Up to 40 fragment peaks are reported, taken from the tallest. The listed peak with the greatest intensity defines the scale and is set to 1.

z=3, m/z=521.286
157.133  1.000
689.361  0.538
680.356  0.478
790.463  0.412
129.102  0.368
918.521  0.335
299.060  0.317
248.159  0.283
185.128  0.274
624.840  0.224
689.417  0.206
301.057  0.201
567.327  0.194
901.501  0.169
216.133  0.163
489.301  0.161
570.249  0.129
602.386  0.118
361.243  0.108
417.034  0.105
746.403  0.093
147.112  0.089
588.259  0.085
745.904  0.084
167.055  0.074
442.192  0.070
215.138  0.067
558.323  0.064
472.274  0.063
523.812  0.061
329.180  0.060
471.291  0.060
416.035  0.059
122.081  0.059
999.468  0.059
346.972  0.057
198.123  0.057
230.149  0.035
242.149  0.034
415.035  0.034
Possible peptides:
#1 ALEDSKQTSIQITK (secure, 99%)
PTMs: none; Calculated mass: 1560.8359 Da; Share of listed intensity explained: 82%; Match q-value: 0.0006; From protein: Dynein heavy chain (SS50377_14661, V6LX80); Location: 4160-4173; Organism: Spironucleus salmonicida
Peak identities: [(129.102, "y1-H2O"), (147.112, "y1"), (157.133, "a2"), (185.128, "b2"), (198.123, "internal-SK-H2O"), (215.138, "internal-IT"), (216.133, "internal-SK"), (230.149, "y2-H2O"), (242.149, "internal-IQ"), (248.159, "y2"), (329.180, "internal-SIQ"), (361.243, "y3"), (471.291, "y4-H2O"), (472.274, "y4-NH3"), (489.301, "y4"), (523.812, "y9^2+"), (558.323, "y10-H2O^2+"), (567.327, "y10^2+"), (602.386, "y5"), (624.840, "y11^2+"), (680.356, "y12-H2O^2+"), (689.361, "y12^2+"), (689.417, "y6"), (745.904, "y13^2+"), (746.403, "y13^2+ isotope"), (790.463, "y7"), (901.501, "y8-NH3"), (918.521, "y8")]

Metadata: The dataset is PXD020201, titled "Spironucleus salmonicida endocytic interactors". Material from Spironucleus salmonicida was analysed. Native anti-HA co-immunoprecipitation from wild-type and HA-CHC transgenic S. salmonicida trophozoites without cross-linking; SDS-PAGE, Instant blue staining, in-gel trypsin digestion; label-free LC-MS/MS on Orbitrap Fusion Lumos; Scaffold spectral-count filtering. Sample conditions: extract: native anti-HA co-immunoprecipitation eluate. Enzyme used for proteolysis: trypsin. Source instrument: Orbitrap Fusion Lumos.